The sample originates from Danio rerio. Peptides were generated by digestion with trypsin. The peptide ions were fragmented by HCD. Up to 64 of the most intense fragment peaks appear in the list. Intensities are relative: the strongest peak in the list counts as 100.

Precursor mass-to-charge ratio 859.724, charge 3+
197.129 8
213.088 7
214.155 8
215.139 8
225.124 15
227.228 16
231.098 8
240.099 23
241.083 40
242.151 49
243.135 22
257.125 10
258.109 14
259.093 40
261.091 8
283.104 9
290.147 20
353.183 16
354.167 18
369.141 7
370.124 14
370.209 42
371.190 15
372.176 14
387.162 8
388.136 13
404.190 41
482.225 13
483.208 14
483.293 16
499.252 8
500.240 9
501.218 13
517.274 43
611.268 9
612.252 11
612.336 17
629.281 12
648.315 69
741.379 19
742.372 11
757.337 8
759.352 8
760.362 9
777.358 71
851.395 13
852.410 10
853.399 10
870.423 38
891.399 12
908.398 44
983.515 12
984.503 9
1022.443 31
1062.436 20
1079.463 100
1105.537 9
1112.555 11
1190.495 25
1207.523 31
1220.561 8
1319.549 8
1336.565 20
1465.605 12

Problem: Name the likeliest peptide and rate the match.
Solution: IQQLEEELEEEQGNMEMLNDR
Probability correct: 0.99

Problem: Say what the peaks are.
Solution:
a2	214.155
LE-CO internal	215.139
b2-NH3	225.124
EE-CO internal	231.098
EQ-H2O internal	240.099
EE-H2O internal	241.083
b2	242.151
LE internal	243.135
QQ internal	257.125
EQ internal	258.109
EE internal	259.093
ME internal	261.091
y2	290.147
b3-NH3	353.183
LEE-H2O internal	354.167
EEE-H2O internal	370.124
b3	370.209
QLE internal	371.190
LEE internal	372.176
y3-NH3	387.162
EEE internal	388.136
y3	404.190
b4	483.293
QQLE internal	499.252
QLEE internal	500.240
LEEE internal	501.218
y4	517.274
b5	612.336
y5	648.315
b6	741.379
y6-H2O	759.352
y6	777.358
b7-H2O	852.410
b7-NH3	853.399
b7	870.423
y7	908.398
b8	983.515
y8	1022.443
y9-NH3	1062.436
y9	1079.463
b9	1112.555
y10-NH3	1190.495
y10	1207.523
y11-NH3	1319.549
y11	1336.565
y12	1465.605